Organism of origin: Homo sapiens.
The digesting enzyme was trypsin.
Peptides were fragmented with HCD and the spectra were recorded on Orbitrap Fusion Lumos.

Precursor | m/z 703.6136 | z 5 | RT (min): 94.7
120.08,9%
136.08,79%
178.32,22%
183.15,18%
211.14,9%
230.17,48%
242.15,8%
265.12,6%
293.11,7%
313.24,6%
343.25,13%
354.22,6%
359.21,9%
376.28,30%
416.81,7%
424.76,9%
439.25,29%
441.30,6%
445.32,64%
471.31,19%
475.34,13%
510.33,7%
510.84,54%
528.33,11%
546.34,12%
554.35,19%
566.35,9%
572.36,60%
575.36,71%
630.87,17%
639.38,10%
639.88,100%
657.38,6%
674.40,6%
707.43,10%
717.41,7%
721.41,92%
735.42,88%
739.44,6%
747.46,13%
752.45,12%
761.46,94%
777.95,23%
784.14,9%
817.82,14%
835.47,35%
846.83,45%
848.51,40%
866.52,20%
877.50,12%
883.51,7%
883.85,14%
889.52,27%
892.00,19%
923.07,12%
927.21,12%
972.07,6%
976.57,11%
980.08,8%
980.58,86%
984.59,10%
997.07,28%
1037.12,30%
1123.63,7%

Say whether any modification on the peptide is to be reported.
Yes. Modification list: a TMT 6/10/11-plex tag on the N-terminus, a TMT 6/10/11-plex tag on K9, a TMT 6/10/11-plex tag on K20 and a TMT 6/10/11-plex tag on K22.

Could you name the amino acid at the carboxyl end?
Residue: lysine (K).

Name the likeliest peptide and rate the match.
  [TMT6plex]-IQTYLQSTK[TMT6plex]PIIDLYEEMGK[TMT6plex]VK[TMT6plex] | 99%

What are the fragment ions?
639.88 = y7 2+, 761.46 = b9 2+, 721.41 = y8 2+, 735.42 = b4, 980.58 = b13 2+, 136.08 = imm Y, 575.36 = y6 2+, 445.32 = y4 2+, 572.36 = b3, 510.84 = y5 2+, 230.17 = tag ion, 846.83 = y16 3+, 848.51 = b5, 835.47 = y10 2+, 376.28 = y1, 1037.12 = b14 2+, 439.25 = internal PIID, 997.07 = y13 2+, 889.52 = y17 3+, 777.95 = y9 2+, 866.52 = b11 2+, 471.31 = b2, 892.00 = y11 2+, 554.35 = b3-H2O, 183.15 = internal PI-CO, 630.87 = y7-H2O 2+, 817.82 = y15 3+, 343.25 = b1, 475.34 = y2, 923.07 = b12 2+, 546.34 = internal STK[TMT6plex], 927.21 = y18 3+, 752.45 = b9-H2O 2+, 528.33 = internal STK[TMT6plex]-H2O, 976.57 = b6, 707.43 = a4, 784.14 = y14 3+, 211.14 = internal PI, 566.35 = y6-H2O 2+, 242.15 = internal LQ, 717.41 = b4-H2O, 293.11 = internal YE, 416.81 = y3 2+, 265.12 = internal TY, 972.07 = b13-NH3 2+

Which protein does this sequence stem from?
UMP-CMP kinase (CMPK1, P30085), residues 152 to 173.